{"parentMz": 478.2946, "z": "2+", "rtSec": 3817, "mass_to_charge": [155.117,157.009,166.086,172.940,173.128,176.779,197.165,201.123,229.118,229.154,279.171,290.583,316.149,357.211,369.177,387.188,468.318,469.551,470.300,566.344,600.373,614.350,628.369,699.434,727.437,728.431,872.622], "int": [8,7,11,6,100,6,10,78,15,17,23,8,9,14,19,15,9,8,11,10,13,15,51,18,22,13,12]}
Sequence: KLDLSAVLP [0.99]
PTMs: none | Chemical formula: C44H78N10O13 | Calculated monoisotopic mass: 954.5750 Da | Error: -0.4 ppm | Matched intensity: 33% | Cleavages seen: 5 of 8 | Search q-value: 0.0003 | Taxon: Madurella mycetomatis | Precursor neutral mass: 954.575 Da | Stretches of unproven order: K1-D3, L8-P9
Fragment assignments: 628.369 = b6 | 279.171 = b5(2+) | 727.437 = b7 | 229.154 = y2 | 387.188 = int(DLSA) | 357.211 = b3 | 600.373 = a6 | 470.300 = b4 | 316.149 = int(DLS)

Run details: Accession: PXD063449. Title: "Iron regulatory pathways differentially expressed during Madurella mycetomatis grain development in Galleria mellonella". The sample originates from Madurella mycetomatis. Sample conditions: strain: MM55; material: mycelia; treatment: iron limitation; time: 7 days; medium: iron-deplete yeast nitrogen base with glucose and glutamine, pH 6.5; extract: SDS lysate, FASP tryptic digest. Proteins were digested with trypsin. Note that the data were acquired on Q Exactive with HCD fragmentation.